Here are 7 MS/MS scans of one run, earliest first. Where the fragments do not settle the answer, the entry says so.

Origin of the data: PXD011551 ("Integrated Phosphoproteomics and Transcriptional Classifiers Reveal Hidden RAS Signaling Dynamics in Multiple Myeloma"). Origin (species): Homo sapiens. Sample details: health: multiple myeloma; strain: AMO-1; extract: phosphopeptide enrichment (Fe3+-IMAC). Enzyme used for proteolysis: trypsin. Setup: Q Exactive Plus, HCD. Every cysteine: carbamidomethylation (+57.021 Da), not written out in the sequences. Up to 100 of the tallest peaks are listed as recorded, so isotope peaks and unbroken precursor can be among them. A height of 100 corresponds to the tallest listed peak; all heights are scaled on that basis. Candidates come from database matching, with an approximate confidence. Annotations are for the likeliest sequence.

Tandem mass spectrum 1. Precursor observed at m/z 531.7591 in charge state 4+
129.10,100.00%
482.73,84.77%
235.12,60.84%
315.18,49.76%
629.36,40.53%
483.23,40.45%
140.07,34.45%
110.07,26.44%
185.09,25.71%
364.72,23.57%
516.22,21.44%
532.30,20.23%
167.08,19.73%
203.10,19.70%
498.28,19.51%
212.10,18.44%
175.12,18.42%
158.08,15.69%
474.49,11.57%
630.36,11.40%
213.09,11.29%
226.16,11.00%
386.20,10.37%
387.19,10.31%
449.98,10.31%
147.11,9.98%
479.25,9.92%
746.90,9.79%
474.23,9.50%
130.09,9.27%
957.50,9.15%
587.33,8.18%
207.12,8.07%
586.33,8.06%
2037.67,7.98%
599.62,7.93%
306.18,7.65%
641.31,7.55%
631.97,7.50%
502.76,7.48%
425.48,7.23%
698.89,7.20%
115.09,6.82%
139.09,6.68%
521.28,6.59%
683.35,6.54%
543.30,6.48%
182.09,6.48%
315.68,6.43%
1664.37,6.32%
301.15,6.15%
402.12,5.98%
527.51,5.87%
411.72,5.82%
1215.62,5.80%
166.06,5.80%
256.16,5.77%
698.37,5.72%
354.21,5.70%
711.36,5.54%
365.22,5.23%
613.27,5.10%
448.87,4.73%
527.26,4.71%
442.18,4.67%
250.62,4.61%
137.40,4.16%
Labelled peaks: 147.11: y1 +K, 629.36: y5, 315.18: y5^2+, 364.72: y6^2+ +V, 957.50: y9 +GGD, 479.25: y9^2+, 543.30: y10^2+ +K, 698.37: y14^2+, 746.90: y15^2+ +P, 498.28: y15^3+, 599.62: y17^3+ +HS(ph), 631.97: y18^3+ +P, 129.10: y1-H2O, 130.09: y1-NH3, 386.20: y3-H2O, 387.19: y3-NH3, 306.18: y5-H2O^2+, 213.09: b2-H2O, 203.10: a2, 527.26: p-H2O^4+, 527.51: p-NH3^4+, 212.10: internal PGG, 354.21: internal PKQ, 402.12: internal PHS(ph), 110.07: imm(H), 315.68: y5^2+ isotope, 630.36: y5 isotope
Likeliest peptide: ETPHS(ph)PPGGVKGGDVPKQEK
Probability correct: 0.55
Other contenders: ET(ph)PHSPPGGVKGGDVPKQEK (0.30)
Positional isomers that this scan does not fully resolve.

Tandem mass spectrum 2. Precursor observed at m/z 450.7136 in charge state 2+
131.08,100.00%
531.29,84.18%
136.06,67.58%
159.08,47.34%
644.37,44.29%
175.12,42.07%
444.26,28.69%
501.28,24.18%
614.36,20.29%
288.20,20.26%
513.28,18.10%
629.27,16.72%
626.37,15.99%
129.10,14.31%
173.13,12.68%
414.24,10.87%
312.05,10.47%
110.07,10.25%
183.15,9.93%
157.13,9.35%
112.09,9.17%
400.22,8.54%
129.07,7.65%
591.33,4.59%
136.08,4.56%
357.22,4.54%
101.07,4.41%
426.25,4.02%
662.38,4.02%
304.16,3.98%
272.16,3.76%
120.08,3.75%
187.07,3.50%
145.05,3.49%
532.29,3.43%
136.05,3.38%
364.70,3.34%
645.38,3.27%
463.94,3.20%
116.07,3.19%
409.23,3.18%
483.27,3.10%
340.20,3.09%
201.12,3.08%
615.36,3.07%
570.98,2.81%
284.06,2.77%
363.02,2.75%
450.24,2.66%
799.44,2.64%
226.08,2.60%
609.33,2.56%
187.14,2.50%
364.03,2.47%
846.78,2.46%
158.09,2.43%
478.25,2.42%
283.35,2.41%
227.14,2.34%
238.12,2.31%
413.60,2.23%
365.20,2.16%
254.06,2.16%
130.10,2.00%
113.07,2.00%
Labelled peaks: 175.12: y1 +R, 288.20: y2 +L, 629.27: y5 +SSS(ph), 159.08: b2 +SA, 272.16: b3 +L, 158.09: y1-NH3, 357.22: y3-H3PO4, 444.26: y4-H3PO4, 531.29: y5-H3PO4, 644.37: y6-H3PO4, 131.08: a2, 173.13: internal LS-CO, 201.12: internal LS, 112.09: imm(R-NH3), 532.29: y5-H3PO4 isotope, 645.38: y6-H3PO4 isotope
Likeliest peptide: SALSSS(ph)LR
Probability correct: 0.65
Other contenders: SALSS(ph)SLR (0.20); SALS(ph)SSLR (0.05)
Positional isomers that this scan does not fully resolve.

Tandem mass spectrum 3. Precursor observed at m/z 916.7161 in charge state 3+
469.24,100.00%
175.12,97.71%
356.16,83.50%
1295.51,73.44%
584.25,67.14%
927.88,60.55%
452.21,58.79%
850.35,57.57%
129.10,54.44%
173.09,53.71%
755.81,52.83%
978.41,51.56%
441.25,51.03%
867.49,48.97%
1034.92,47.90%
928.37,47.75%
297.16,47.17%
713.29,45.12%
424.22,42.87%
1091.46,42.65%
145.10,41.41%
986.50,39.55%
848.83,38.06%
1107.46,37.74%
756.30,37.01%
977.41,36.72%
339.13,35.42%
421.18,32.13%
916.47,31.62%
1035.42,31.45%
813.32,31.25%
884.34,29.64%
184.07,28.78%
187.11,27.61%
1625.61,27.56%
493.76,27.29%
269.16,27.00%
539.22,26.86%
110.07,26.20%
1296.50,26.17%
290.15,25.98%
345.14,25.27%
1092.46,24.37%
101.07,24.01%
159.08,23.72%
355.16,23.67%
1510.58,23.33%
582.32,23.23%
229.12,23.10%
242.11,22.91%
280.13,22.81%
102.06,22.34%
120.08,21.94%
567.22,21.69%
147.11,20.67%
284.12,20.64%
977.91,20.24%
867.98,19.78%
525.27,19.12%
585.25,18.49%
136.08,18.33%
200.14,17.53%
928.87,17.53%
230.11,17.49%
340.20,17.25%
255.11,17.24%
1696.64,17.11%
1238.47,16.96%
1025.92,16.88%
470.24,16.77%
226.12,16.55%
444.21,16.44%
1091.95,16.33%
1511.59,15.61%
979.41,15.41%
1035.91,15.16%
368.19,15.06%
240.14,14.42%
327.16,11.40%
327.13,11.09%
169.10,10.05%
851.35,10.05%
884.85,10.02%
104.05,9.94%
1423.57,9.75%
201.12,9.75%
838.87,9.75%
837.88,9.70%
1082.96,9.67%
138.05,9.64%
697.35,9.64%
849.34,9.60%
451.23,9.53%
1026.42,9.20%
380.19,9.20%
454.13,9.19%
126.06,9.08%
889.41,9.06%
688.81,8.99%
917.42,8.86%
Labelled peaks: 175.12: y1 +R, 290.15: y2 +D, 421.18: y3 +M, 584.25: y4 +Y, 713.29: y5 +E, 850.35: y6 +H, 978.41: y7 +Q, 1107.46: y8 +E, 1238.47: y9 +M, 1295.51: y10 +G, 1423.57: y11 +Q, 1510.58: y12 +S, 755.81: y12^2+, 1625.61: y13 +D, 813.32: y13^2+, 1696.64: y14 +A, 848.83: y14^2+, 927.88: y16^2+ +SA, 977.41: y17^2+ +V, 1034.92: y18^2+ +D, 1091.46: y19^2+ +I, 173.09: b2 +TA, 454.13: b4 +S(ph)N, 567.22: b5 +I, 1082.96: b20^2+, 1025.92: y18-H2O^2+, 242.11: b3-H3PO4, 356.16: b4-H3PO4, 469.24: b5-H3PO4, 582.32: b6-H3PO4, 697.35: b7-H3PO4, 145.10: a2, 539.22: a5, 159.08: internal SA, 169.10: internal VS-H2O, 187.11: internal VS, 201.12: internal ID-CO, 229.12: internal ID, 230.11: internal SAA, 345.14: internal SAAD, 101.07: imm(Q), 102.06: imm(E), 104.05: imm(M), 110.07: imm(H), 136.08: imm(Y), 470.24: b5-H3PO4 isotope, 585.25: y4 isotope, 851.35: y6 isotope, 928.37: y16^2+ isotope, 928.87: y16^2+ 2nd isotope, 977.91: y17^2+ isotope, 979.41: y7 isotope, 1026.42: y18-H2O^2+ isotope, 1035.42: y18^2+ isotope, 1296.50: y10 isotope, 1511.59: y12 isotope
Likeliest peptide: TAS(ph)NIIDVSAADSQGMEQHEYMDR
Probability correct: 0.98
Other contenders: -
Precursor error: +2.2 ppm
Share of listed intensity explained: 64%
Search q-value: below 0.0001
Residues whose order the peaks leave open: T1-A2, S3-N4, S9-A10

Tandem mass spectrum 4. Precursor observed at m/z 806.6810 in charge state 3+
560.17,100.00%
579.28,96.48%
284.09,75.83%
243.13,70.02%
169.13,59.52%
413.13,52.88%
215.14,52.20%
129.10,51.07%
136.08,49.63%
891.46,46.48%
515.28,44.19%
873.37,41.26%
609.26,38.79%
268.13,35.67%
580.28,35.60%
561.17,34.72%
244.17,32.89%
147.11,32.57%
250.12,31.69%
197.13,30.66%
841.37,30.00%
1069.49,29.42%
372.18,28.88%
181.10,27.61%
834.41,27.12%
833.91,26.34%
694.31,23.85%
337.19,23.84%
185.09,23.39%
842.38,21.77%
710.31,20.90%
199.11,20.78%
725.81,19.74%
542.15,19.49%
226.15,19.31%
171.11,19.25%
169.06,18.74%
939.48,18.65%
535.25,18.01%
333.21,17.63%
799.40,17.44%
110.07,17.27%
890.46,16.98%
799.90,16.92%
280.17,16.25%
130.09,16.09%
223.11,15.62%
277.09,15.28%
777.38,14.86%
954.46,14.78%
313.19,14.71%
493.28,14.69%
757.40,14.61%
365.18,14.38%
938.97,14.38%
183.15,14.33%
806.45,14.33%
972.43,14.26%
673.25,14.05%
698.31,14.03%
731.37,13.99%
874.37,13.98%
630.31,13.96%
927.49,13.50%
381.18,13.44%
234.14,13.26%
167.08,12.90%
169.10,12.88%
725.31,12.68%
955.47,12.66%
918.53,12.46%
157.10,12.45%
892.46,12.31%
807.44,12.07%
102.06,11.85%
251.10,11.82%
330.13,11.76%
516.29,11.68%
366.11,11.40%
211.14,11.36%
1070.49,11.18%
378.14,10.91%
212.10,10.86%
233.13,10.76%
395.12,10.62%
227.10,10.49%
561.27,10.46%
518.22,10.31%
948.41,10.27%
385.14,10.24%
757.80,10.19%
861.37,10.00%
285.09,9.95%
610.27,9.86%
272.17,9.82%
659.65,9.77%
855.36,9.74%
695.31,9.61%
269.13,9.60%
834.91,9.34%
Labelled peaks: 147.11: y1 +K, 244.17: y2 +P, 609.26: y5 +PTS(ph), 710.31: y6 +T, 873.37: y7 +Y, 1069.49: y9 +PV, 535.25: y9^2+, 251.10: b2 +YS, 129.10: y1-H2O, 130.09: y1-NH3, 226.15: y2-H2O, 313.19: y3-H3PO4, 157.10: y3-H3PO4^2+, 855.36: y7-H2O, 518.22: b5-H3PO4, 223.11: a2, 136.08: imm(Y), 610.27: y5 isotope, 874.37: y7 isotope, 1070.49: y9 isotope
Likeliest peptide: YSPTS(ph)PTYSPTSPVYTPTS(ph)PK
Probability correct: 0.45
Other contenders: YSPTSPTYSPTS(ph)PVYTPTS(ph)PK (0.15); YSPTSPTYS(ph)PTSPVYTPTS(ph)PK (0.15); YSPT(ph)SPTYSPTSPVYTPTS(ph)PK (0.10)
Positional isomers that this scan does not fully resolve.

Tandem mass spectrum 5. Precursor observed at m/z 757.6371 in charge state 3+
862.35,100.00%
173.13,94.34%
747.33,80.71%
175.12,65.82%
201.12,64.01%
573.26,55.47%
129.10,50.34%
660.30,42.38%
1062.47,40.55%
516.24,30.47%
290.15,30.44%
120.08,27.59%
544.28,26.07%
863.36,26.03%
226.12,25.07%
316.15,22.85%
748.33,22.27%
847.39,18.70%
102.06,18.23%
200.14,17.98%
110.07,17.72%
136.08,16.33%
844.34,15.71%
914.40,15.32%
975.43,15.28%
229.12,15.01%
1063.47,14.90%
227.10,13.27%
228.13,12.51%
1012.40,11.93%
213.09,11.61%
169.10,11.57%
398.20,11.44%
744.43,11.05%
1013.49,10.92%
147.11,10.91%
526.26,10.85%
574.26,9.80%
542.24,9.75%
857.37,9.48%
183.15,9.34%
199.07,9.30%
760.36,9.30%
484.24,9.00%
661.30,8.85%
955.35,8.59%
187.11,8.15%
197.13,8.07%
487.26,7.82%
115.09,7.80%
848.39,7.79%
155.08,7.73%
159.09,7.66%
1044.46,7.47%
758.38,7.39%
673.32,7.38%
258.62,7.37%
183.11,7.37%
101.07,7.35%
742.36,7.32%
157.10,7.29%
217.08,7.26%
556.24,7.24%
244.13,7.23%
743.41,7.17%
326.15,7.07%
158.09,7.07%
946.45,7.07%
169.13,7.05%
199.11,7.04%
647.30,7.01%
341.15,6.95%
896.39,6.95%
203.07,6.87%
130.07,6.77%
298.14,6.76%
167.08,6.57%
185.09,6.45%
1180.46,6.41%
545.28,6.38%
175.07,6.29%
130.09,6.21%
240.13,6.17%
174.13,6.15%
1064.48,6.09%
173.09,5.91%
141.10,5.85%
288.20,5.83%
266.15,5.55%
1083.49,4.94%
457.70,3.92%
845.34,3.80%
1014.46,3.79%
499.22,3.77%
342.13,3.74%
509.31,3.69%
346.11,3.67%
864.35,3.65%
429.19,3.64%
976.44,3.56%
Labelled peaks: 175.12: y1 +R, 290.15: y2 +D, 516.24: y4 +PE, 258.62: y4^2+, 573.26: y5 +G, 660.30: y6 +S, 747.33: y7 +S, 862.35: y8 +D, 975.43: y9 +L, 1062.47: y10 +S, 201.12: b2 +TV, 158.09: y1-NH3, 556.24: y5-NH3, 844.34: y8-H2O, 1044.46: y10-H2O, 183.11: b2-H2O, 398.20: b4-H3PO4, 526.26: b5-H3PO4, 955.35: b8-H3PO4, 173.13: a2, 129.10: internal GV-CO, 155.08: internal GP, 157.10: internal GV, 169.10: internal VS-H2O, 175.07: internal SS, 187.11: internal VS, 199.11: internal PE-CO, 203.07: internal DS, 226.12: internal GVS-H2O, 227.10: internal PE, 229.12: internal LD, 244.13: internal GVS, 298.14: internal SLD-H2O, 316.15: internal SLD, 342.13: internal PED, 101.07: imm(Q), 102.06: imm(E), 120.08: imm(F), 174.13: a2 isotope, 574.26: y5 isotope, 661.30: y6 isotope, 748.33: y7 isotope, 845.34: y8-H2O isotope, 863.36: y8 isotope, 976.44: y9 isotope, 1063.47: y10 isotope, 1064.48: y10 2nd isotope
Likeliest peptide: TVS(ph)QQS(ph)FDGVSLDSSGPEDR
Probability correct: 0.90
Other contenders: -
Precursor error: +5.2 ppm
Share of listed intensity explained: 70%
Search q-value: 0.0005
Residues whose order the peaks leave open: T1-V2, S3-V10, P17-E18

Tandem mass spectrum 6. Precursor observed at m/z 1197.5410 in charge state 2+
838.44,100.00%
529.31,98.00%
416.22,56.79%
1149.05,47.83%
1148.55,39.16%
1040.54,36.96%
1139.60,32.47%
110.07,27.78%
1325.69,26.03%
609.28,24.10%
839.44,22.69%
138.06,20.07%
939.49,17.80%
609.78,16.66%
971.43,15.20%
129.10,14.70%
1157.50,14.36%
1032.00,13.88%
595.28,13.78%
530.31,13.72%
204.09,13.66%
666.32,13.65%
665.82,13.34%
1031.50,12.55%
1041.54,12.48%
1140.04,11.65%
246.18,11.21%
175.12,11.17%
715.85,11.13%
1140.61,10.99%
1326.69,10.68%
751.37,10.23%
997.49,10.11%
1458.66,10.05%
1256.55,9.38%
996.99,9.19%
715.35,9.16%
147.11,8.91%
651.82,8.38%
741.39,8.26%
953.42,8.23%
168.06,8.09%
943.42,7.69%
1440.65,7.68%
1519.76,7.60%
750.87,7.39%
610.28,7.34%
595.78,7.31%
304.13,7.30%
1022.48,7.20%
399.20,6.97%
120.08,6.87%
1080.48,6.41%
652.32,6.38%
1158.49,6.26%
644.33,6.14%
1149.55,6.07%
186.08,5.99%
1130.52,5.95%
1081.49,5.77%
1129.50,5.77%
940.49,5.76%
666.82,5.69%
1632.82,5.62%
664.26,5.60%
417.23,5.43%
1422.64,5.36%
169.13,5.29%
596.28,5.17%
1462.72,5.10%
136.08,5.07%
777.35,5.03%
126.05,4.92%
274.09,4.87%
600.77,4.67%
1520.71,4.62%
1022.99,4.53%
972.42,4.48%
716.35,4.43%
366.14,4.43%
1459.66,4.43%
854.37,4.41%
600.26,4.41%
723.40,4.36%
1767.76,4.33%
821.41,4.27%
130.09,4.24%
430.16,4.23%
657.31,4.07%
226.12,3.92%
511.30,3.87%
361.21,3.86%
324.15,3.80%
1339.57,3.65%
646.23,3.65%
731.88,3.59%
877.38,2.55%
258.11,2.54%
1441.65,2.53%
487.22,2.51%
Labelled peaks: 175.12: y1 +R, 416.22: y4 +PGS, 529.31: y5 +I, 644.33: y6 +D, 741.39: y7 +P, 838.44: y8 +P, 939.49: y9 +T, 1040.54: y10 +T, 1139.60: y11 +V, 1325.69: y12 +W, 731.88: y13^2+ +H, 1519.76: y14 +G, 996.99: y19^2+, 1080.48: y20^2+ +S(ph), 399.20: y4-NH3, 511.30: y5-H2O, 821.41: y8-NH3, 751.37: y14-H2O^2+, 1031.50: y20-H3PO4^2+, 304.13: b3-H3PO4, 664.26: b7-H3PO4, 777.35: b8-H3PO4, 971.43: b10-H3PO4, 1157.50: b11-H3PO4, 1256.55: b12-H3PO4, 1458.66: b14-H3PO4, 1148.55: p-H3PO4^2+, 324.15: internal HW, 110.07: imm(H), 120.08: imm(F), 417.23: y4 isotope, 530.31: y5 isotope, 839.44: y8 isotope, 940.49: y9 isotope, 972.42: b10-H3PO4 isotope, 997.49: y19^2+ isotope, 1032.00: y20-H3PO4^2+ isotope, 1041.54: y10 isotope, 1140.61: y11 isotope, 1149.05: p-H3PO4^2+ isotope, 1149.55: p-H3PO4^2+ 2nd isotope, 1326.69: y12 isotope, 1459.66: b14-H3PO4 isotope
Likeliest peptide: SFS(ph)TGSDLGHWVTTPPDIPGSR
Probability correct: 0.80
Other contenders: S(ph)FSTGSDLGHWVTTPPDIPGSR (0.10); SFSTGS(ph)DLGHWVTTPPDIPGSR (0.05)
Positional isomers that this scan does not fully resolve.

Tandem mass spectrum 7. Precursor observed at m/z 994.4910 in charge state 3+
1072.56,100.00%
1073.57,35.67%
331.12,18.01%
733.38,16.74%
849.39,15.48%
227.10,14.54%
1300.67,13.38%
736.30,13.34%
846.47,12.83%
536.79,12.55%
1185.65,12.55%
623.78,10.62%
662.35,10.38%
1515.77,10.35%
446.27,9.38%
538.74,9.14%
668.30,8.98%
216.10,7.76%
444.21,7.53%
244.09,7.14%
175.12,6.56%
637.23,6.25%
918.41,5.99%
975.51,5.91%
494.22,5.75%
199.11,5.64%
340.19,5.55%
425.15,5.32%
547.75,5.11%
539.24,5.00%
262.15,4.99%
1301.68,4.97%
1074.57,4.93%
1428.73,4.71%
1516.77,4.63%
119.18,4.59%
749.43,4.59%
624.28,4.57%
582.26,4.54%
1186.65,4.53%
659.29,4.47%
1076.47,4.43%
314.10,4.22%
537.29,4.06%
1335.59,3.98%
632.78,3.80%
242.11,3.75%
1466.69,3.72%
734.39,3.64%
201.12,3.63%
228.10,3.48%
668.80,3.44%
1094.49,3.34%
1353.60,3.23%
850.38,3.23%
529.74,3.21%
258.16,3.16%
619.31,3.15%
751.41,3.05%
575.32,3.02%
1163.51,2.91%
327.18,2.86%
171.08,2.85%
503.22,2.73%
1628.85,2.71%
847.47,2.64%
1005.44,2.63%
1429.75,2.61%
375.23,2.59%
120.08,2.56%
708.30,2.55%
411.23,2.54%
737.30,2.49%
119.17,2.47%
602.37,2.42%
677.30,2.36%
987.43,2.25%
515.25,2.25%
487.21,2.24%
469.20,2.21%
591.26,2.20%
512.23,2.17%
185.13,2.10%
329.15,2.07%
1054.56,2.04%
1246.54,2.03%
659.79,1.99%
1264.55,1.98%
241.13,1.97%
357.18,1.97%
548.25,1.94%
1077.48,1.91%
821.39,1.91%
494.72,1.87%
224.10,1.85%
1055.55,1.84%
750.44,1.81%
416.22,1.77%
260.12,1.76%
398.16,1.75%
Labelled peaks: 175.12: y1 +R, 262.15: y2 +S, 375.23: y3 +L, 446.27: y4 +A, 575.32: y5 +E, 662.35: y6 +S, 733.38: y7 +A, 846.47: y8 +I, 975.51: y9 +E, 1072.56: y10 +P, 536.79: y10^2+, 1185.65: y11 +I, 1300.67: y12 +D, 1428.73: y13 +Q, 1515.77: y14 +S, 1628.85: y15 +L, 258.16: b2 +TR, 425.15: b3 +S(ph), 637.23: b5 +PD, 736.30: b6 +V, 849.39: b7 +I, 512.23: b9^2+ +SS, 1094.49: b10 +A, 547.75: b10^2+, 591.26: b11^2+ +S, 1353.60: b13 +TA, 677.30: b13^2+, 1466.69: b14 +L, 1054.56: y10-H2O, 241.13: b2-NH3, 327.18: b3-H3PO4, 751.41: b7-H3PO4, 918.41: b8-H2O, 1005.44: b9-H2O, 503.22: b9-H2O^2+, 1076.47: b10-H2O, 538.74: b10-H2O^2+, 1163.51: b11-H2O, 582.26: b11-H2O^2+, 1264.55: b12-H2O, 632.78: b12-H2O^2+, 1335.59: b13-H2O, 668.30: b13-H2O^2+, 708.30: a6, 821.39: a7, 185.13: internal AL, 199.11: internal PE-CO, 201.12: internal IS, 216.10: internal SQ, 227.10: internal PE, 242.11: internal AST-H2O, 244.09: internal QD, 260.12: internal AST, 331.12: internal SQD, 340.19: internal IPE, 357.18: internal QDI, 411.23: internal PEIA, 444.21: internal LSQD, 537.29: y10^2+ isotope, 539.24: b10-H2O^2+ isotope, 548.25: b10^2+ isotope, 668.80: b13-H2O^2+ isotope, 734.39: y7 isotope, 737.30: b6 isotope, 847.47: y8 isotope, 850.38: b7 isotope, 1073.57: y10 isotope, 1074.57: y10 2nd isotope, 1077.48: b10-H2O isotope, 1186.65: y11 isotope, 1301.68: y12 isotope, 1429.75: y13 isotope, 1516.77: y14 isotope
Likeliest peptide: TRS(ph)PDVISSASTALSQDIPEIASEALSR
Probability correct: 0.99
Other contenders: -
Precursor error: +4.1 ppm
Share of listed intensity explained: 86%
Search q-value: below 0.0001
Residues whose order the peaks leave open: T1-R2, P4-D5, T12-A13